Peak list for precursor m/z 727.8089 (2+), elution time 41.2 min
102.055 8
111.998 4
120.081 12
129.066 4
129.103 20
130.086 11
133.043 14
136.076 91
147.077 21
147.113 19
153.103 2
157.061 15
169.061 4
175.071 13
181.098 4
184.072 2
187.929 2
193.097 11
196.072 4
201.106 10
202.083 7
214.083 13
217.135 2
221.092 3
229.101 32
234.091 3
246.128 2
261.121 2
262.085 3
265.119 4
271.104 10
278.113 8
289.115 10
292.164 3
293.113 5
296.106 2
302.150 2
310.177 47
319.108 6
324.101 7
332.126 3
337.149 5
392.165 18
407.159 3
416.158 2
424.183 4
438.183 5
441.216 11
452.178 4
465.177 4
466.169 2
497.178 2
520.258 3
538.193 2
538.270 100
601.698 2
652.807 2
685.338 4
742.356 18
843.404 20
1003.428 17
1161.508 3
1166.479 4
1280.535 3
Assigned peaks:
147.113  y(1)+ +K
310.177  y(2)+ +Y
441.216  y(3)+ +M
538.270  y(4)+ +P
685.338  y(5)+ +F
742.356  y(6)+ +G
843.404  y(7)+ +T
1003.428  y(8)+ +C(+57.02)
1280.535  y(11)+ +GGY
175.071  b(2)+ +SS
289.115  b(4)+ +GG
452.178  b(5)+ +Y
129.103  y(1)-H2O+
130.086  y(1)-NH3+
292.164  y(2)-H2O+
424.183  y(3)-NH3+
520.258  y(4)-H2O+
157.061  b(2)-H2O+
214.083  b(3)-H2O+
271.104  b(4)-H2O+
147.077  a(2)+
261.121  a(4)+
184.072  internal SGG-H2O
193.097  internal GY-CO
201.106  internal PM-CO
202.083  internal SGG
221.092  internal GY
229.101  internal PM
234.091  internal C(+57.02)T-CO
262.085  internal C(+57.02)T
278.113  internal GGY
296.106  internal YC(+57.02)-CO
302.150  internal GFP
319.108  internal C(+57.02)TG
324.101  internal YC(+57.02)
392.165  internal PMY
120.081  imm. F
133.043  imm. C(cam)
136.076  imm. Y
Top hit: SSGGYC(+57.02)TGFPMYK [99%]
Modifications: carbamidomethylation on C6 | Molecular formula: C64H91N15O20S2 | Precursor mass error: +1.8 ppm | Share of listed intensity explained: 88% | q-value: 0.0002 | Protein match: Oligoendopeptidase F (TPE_0617, S5ZYI4) | Observed mass: 1453.603 Da | Order not fixed by the main ion series: none

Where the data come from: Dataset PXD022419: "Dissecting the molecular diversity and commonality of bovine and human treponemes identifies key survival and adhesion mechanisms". For digestion, trypsin was used. Data acquired on Q Exactive.